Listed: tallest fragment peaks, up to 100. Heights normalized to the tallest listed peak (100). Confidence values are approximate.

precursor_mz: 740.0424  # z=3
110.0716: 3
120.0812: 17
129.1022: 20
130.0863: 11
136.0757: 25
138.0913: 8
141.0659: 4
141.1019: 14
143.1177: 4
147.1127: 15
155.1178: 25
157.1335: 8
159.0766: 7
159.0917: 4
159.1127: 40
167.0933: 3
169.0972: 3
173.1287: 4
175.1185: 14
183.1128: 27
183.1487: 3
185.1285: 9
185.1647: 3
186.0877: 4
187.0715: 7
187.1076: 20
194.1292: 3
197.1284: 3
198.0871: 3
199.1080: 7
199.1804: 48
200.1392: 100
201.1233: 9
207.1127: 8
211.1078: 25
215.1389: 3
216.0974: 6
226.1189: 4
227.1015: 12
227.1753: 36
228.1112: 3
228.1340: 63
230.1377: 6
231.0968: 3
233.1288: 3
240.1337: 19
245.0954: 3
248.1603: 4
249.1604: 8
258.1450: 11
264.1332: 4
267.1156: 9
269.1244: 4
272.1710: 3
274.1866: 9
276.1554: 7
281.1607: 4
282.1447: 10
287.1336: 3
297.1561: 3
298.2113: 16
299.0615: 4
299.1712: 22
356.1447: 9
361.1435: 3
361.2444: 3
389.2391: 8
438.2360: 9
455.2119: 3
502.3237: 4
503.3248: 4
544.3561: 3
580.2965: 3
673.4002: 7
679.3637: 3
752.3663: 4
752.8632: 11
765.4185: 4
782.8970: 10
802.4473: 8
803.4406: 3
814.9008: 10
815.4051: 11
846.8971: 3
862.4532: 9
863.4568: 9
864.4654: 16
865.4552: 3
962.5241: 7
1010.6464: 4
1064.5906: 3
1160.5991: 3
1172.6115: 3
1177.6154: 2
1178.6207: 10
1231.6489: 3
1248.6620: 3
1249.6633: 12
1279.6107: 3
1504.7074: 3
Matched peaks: y1 +K = 147.1127, y2++ +Q = 138.0913, y4 +IR = 544.3561, y5 +E = 673.4002, y6 +E = 802.4473, y9 +QEI = 1172.6115, y13++ = 846.8971, b2 +LL = 227.1753, b3 +A = 298.2113, y1-H2O = 129.1022, y1-NH3 = 130.0863, y2-NH3 = 258.1450, y13-CH4SO++ = 814.9008, a2 = 199.1804, y13-CH4SO++ isotope = 815.4051
Sequences that fit:
  LLALDPM(ox)M(ox)EQEIEEIRQK | 0.99
Matched intensity: 21%
Bond coverage: 9 of 17
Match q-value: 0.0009
From protein: Serine/threonine-protein kinase 4 (STK4, Q13043)
Location: 448-465

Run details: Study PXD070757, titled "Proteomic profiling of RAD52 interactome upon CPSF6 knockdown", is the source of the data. The biological source of the sample is Homo sapiens. Experimental condition: strain: HEK293T; material: cells; treatment: RAD52-FLAG bait; extract: anti-FLAG immunoprecipitation. The digestion used trypsin. The instrument was Q Exactive, and the fragmentation method was HCD.